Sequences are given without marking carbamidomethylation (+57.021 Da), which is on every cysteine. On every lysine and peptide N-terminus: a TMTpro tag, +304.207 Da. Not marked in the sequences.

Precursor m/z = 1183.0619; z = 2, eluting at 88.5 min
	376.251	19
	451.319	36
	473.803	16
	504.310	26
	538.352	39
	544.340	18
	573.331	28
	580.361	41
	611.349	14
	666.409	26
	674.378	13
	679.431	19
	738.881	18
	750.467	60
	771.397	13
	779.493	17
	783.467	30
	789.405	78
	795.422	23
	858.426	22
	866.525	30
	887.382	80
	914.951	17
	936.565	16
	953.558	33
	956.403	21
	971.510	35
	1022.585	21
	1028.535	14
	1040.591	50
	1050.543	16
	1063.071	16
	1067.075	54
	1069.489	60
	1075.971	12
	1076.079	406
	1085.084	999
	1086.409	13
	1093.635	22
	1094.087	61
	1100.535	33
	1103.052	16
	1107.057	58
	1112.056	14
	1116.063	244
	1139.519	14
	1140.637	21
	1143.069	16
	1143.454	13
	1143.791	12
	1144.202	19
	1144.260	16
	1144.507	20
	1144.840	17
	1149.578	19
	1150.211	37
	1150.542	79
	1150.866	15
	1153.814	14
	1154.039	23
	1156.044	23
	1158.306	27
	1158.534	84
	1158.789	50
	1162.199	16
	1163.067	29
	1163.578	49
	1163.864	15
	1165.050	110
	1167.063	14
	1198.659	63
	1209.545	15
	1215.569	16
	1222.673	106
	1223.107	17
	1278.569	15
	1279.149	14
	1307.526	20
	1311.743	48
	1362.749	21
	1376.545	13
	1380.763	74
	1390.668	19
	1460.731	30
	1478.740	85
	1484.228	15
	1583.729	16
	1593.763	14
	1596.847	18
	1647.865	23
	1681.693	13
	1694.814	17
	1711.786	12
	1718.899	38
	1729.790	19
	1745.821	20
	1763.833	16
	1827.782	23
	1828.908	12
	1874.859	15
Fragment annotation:
- b1, 376.251
- y1, 451.319
- b2, 504.310
- y2, 538.352
- b3-H3PO4, 573.331
- y3, 666.409
- b4-H3PO4, 674.378
- y4, 779.493
- b5-H3PO4, 789.405
- y5, 866.525
- b5, 887.382
- y6, 953.558
- b6-H3PO4, 956.403
- y7-H2O, 1022.585
- y7, 1040.591
- b7-H3PO4, 1069.489
- y9, 1198.659
- b9-H2O, 1307.526
- y10, 1311.743
- y11-H3PO4, 1380.763
- y11-H2O, 1460.731
- y11, 1478.740
- y12, 1593.763
- y13-H3PO4, 1596.847
- b13-H2O, 1681.693
- y13, 1694.814
- b14-H3PO4, 1729.790
- y14-H3PO4, 1763.833
- b14, 1827.782
Possible sequences:
1. AQS(+79.97)TDS(+79.97)LGTSSSLQSK 98%
PTMs: phosphorylation on S3 and phosphorylation on S6
Molecular formula: C79[13C]14H161N21[15N]4O41P2
Calculated mass: 2364.1108 Da
Explained intensity: 23%
Cleavages seen: 14 of 15
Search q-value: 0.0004
Protein match: Rab GTPase-binding effector protein 1 (Rabep1, O35551)
Protein positions: 405-420
Organism: Mus musculus

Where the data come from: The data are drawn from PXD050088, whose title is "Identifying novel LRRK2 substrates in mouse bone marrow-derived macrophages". The origin of the sample is Mus musculus. Conditions of this sample: material: bone marrow-derived macrophages. Protease used: trypsin. The mass spectrometer used was Orbitrap Eclipse, with CID as the fragmentation method.